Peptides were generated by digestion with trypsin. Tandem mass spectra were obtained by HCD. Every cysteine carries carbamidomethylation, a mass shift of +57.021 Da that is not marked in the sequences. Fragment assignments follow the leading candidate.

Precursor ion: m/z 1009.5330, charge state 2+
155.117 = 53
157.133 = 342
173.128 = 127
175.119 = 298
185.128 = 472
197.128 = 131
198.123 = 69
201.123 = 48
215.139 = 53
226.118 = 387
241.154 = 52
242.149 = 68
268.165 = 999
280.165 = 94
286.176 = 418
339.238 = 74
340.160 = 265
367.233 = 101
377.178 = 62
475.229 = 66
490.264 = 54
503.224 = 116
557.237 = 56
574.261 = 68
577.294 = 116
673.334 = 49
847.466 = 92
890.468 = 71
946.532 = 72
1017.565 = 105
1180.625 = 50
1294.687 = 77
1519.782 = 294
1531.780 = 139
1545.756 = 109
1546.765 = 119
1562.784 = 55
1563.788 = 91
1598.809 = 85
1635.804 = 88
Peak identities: none made
Proposed peptide: not identified
Measured neutral mass: 2017.051 Da